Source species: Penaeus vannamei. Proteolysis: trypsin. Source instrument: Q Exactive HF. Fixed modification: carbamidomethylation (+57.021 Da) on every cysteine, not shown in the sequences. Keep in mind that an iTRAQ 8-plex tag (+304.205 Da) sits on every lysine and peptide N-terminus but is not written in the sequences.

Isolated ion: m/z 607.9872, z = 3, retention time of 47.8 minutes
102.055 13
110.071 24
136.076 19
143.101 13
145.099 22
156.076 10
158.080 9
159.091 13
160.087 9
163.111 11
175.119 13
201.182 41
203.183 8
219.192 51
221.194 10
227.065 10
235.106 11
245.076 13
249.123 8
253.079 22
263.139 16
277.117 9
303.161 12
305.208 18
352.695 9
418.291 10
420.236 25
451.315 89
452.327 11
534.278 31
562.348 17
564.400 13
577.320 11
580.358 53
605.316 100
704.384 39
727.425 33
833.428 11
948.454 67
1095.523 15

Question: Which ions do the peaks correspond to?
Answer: b3 = 605.32, y1 = 451.32, b6 = 948.45, y2 = 580.36, b4 = 704.38, y3 = 727.43, b2 = 534.28, b1 = 420.24, y2-H2O = 562.35, b7 = 1095.52, immonium E = 102.06, ED internal = 245.08, b5 = 833.43, a3 = 577.32, ED-H2O internal = 227.07, FE internal = 277.12, FE-CO internal = 249.12

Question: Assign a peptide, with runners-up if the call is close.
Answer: DNAVEDFFEK
Reliability: 0.99
Other possibilities: n/a

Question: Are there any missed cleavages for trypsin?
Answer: No missed cleavages.

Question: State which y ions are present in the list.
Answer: y1, y2 and y3.

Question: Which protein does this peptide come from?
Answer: Uncharacterized protein (C7M84_004799, A0A3R7N3W0), residues 132 to 141.